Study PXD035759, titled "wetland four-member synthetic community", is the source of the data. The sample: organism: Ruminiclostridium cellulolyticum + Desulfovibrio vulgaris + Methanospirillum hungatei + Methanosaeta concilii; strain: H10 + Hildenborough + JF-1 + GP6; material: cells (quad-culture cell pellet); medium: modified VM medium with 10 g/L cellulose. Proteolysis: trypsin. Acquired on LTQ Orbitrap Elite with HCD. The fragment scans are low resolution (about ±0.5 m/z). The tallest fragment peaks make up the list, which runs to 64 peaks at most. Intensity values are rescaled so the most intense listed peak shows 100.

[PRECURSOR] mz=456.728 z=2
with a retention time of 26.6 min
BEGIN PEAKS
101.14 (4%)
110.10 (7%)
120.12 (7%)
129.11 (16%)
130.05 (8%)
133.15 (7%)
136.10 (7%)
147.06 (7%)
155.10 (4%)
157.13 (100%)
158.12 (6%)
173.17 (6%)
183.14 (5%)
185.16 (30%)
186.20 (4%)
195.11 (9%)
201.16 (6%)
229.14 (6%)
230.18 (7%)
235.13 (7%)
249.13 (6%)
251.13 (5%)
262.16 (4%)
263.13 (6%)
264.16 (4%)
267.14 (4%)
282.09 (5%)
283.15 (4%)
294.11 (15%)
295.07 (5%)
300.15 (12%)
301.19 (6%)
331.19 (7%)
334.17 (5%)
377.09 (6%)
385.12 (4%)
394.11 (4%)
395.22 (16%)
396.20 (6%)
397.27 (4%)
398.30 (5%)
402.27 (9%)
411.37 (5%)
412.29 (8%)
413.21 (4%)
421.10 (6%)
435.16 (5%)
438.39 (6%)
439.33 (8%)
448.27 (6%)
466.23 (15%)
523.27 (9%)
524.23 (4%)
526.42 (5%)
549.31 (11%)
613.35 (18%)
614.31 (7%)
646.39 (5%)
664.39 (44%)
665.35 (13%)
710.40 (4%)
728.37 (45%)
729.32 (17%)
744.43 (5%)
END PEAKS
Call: ALDFATM[+15.9949]K, 0.99
Modifications: oxidation on M7
Molecular formula: C40H65N9O13S
Calculated mass: 911.4423 Da
Explained intensity: 50%
Bond coverage: 6 of 7
Source protein: Endo-1,4-beta-xylanase (Ccel_0750, B8I7X1)
Organism: Ruminiclostridium cellulolyticum
Order not fixed by the main ion series: A1-L2
Ions assigned: y1 at 147.06; y2 at 294.11; y3 at 395.22; y4 at 466.23; y5 at 613.35; y6 at 728.37; b2 at 185.16; b3 at 300.15; y1-H2O at 129.11; y6-H2O at 710.40; y7-H2O^2 at 412.29; b3-H2O at 282.09; a2 at 157.13; imm. F at 120.12; y5 M+1 at 614.31; y6 M+1 at 729.32